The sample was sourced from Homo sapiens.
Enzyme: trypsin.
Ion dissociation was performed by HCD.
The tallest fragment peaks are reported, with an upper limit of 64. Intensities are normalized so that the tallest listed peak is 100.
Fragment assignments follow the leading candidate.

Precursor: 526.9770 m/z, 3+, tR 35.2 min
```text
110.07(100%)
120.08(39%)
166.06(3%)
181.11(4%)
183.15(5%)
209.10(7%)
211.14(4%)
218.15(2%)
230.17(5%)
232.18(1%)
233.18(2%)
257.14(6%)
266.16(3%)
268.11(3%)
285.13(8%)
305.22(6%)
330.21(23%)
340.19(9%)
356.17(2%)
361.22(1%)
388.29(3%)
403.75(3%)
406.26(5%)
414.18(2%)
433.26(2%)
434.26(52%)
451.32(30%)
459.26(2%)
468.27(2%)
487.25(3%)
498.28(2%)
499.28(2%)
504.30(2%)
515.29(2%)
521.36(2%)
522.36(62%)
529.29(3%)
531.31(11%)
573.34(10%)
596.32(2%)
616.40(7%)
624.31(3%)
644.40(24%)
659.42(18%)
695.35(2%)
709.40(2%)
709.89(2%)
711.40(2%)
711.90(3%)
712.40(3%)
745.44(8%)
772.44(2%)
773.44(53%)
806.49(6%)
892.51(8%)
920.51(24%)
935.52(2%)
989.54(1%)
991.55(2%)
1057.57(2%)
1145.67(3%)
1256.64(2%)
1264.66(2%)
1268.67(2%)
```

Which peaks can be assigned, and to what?
110.07: immonium H
120.08: immonium F
181.11: internal-HA-CO
183.15: internal-PL-CO
209.10: internal-HA
211.14: internal-PL
257.14: internal-FH-CO
285.13: internal-FH
305.22: tag ion
330.21: y(3)(2+)
340.19: internal-PLE
356.17: internal-FHA
403.75: y(4)(2+)
406.26: a(1)
414.18: internal-EFH
434.26: b(1)
451.32: y(1)
459.26: y(5)-H2O(2+)
468.27: y(5)(2+)
487.25: internal-PLEF
522.36: y(2)
529.29: b(6)(2+)
531.31: b(2)
573.34: y(7)(2+)
616.40: a(3)
624.31: internal-PLEFH
644.40: b(3)
659.42: y(3)
695.35: internal-PLEFHA
745.44: a(4)
773.44: b(4)
806.49: y(4)
892.51: a(5)
920.51: b(5)
935.52: y(5)
1057.57: b(6)
1145.67: y(7)

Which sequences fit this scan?
(tmtpro)-EPLEFHAK(tmtpro)
Probability: 99%

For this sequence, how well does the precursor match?
Since the calculated m/z is 526.9760, the error works out to +1.8 ppm.